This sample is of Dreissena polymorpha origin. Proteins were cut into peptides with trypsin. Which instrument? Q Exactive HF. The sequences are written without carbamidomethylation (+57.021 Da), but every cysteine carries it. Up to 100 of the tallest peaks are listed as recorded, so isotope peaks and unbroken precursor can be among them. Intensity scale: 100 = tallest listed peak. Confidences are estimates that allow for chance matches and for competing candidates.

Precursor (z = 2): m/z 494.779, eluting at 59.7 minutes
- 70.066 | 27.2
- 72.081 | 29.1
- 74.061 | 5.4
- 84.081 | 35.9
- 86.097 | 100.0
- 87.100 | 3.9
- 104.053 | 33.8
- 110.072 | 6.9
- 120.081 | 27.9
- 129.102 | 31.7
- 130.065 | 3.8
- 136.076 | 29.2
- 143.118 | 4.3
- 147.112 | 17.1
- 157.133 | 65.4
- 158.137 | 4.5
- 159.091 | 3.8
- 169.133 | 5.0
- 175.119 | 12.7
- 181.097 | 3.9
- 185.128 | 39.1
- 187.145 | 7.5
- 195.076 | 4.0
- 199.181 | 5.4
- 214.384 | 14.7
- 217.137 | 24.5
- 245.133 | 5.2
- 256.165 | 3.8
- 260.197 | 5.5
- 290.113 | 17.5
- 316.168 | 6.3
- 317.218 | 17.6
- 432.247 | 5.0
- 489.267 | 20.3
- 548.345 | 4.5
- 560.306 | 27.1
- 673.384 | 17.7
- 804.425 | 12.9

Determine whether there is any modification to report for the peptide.
Yes, it bears deamidation on N7.

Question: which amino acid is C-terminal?
K, that is, lysine.

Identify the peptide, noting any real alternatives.
ALMLAGN(+0.98)GLK (near certain, 99%)

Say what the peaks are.
147.11: y1, 260.20: y2, 317.22: y3, 432.25: y4, 489.27: y5, 245.13: y5++, 560.31: y6, 673.38: y7, 804.43: y8, 185.13: b2, 316.17: b3, 129.10: y1-H2O, 157.13: a2, 84.08: imm(K-NH3), 86.10: imm(L/I), 104.05: imm(M), 87.10: imm(L/I) M+1, 158.14: a2 M+1

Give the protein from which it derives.
Uncharacterized protein (DPMN_001921, A0A9D4RQR9), residues 133 to 142.